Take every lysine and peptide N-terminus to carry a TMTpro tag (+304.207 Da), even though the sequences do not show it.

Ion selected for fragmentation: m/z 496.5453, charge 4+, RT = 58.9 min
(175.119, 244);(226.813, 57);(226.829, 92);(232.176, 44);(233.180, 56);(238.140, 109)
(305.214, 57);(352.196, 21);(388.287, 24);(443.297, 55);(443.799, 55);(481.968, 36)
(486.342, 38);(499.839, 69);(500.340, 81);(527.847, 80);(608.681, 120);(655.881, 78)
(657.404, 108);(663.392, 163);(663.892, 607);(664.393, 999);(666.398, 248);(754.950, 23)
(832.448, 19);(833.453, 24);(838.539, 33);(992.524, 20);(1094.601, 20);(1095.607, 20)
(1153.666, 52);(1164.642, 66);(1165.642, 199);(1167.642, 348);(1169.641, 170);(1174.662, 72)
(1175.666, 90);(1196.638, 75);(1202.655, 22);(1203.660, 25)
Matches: {"LFGKPEIDGSRR": "90%"}
Formula: C76[13C]14H149N21[15N]4O24 | Theoretical neutral mass: 1982.1558 Da | Precursor mass error: -1.9 ppm | Bond coverage: 4 of 11
Peak annotations: y1 = 175.119; y4 2+ = 238.140; tag ion = 305.214; y6 2+ = 352.196; b4 2+ = 527.847; b8 2+ = 754.950

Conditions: Digest: trypsin. Spectrometer: Orbitrap Fusion Lumos.